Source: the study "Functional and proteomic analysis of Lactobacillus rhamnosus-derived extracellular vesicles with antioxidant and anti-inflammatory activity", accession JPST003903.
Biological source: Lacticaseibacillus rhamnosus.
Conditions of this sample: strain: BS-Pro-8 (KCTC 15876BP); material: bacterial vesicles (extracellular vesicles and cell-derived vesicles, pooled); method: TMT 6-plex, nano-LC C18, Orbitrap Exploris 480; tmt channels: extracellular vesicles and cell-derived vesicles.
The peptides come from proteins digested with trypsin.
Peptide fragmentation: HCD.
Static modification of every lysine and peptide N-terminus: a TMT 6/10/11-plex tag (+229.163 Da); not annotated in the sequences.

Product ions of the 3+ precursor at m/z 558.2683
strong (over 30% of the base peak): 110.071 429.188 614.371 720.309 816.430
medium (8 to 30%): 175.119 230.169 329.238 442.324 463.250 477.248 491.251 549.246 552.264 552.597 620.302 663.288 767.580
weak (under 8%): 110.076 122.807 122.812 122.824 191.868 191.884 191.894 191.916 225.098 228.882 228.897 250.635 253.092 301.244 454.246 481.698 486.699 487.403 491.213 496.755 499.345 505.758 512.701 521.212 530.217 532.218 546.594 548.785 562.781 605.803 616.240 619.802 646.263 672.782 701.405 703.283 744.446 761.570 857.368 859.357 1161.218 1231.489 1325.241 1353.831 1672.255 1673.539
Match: VIGDSDHGNNMER
Confidence: 0.99
Mods: only the fixed ones
Precursor mass error: -0.4 ppm
Explained intensity: 80%
Bonds covered: 11 of 12
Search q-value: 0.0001
Neutral mass: 1671.783 Da
Fragment matches: immonium H 110.071; y1 175.119; int(DH-CO) 225.098; intact tag 230.169; int(DH) 253.092; a1 301.244; b1 329.238; y7^2+ 429.188; b2 442.324; b7^2+ 477.248; y8^2+ 486.699; b8-H2O^2+ 496.755; b3 499.345; b8^2+ 505.758; y9-H2O^2+ 521.212; y9^2+ 530.217; y4-NH3 532.218; y4 549.246; parent-H2O^3+ 552.264; parent-NH3^3+ 552.597; b9^2+ 562.781; b4 614.371; y11^2+ 616.240; b10^2+ 619.802; b10^2+ M+1 620.302; y5-NH3 646.263; y5 663.288; y12^2+ 672.782; b5 701.405; y6-NH3 703.283; y6 720.309; b6 816.430; y7 857.368